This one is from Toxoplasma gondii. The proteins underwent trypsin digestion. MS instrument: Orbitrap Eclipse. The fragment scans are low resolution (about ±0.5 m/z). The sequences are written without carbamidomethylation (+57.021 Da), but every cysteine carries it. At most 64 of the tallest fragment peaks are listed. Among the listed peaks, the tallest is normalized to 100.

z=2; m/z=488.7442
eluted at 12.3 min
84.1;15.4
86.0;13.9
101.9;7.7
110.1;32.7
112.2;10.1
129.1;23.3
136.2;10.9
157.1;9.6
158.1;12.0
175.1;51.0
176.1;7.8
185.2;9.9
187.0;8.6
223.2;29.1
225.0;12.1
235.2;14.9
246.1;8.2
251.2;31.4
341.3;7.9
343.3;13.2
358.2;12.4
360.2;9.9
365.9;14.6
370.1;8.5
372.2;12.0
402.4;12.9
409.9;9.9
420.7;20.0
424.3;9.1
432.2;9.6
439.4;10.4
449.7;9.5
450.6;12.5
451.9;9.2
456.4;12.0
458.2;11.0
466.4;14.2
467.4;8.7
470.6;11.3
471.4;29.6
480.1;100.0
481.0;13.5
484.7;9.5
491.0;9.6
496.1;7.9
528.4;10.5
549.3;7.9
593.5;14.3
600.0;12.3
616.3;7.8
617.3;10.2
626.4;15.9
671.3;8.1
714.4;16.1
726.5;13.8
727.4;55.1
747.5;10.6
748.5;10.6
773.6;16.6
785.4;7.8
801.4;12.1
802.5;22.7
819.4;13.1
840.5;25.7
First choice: REPSSSSAR
ID confidence: 0.60
Not ruled out: RMNTNPSR isolated at M+1 (0.10); something else (0.30)
Different peptides fit this precursor.
Observed mass: 975.474 Da
Interpreted peaks under the best match:
mz,ion
480.1,p-18^2
175.1,y1
129.1,a1
802.5,b8
714.4,b7-17
626.4,b6-18
157.1,y1-18
246.1,y2
616.3,a6
785.4,b8-17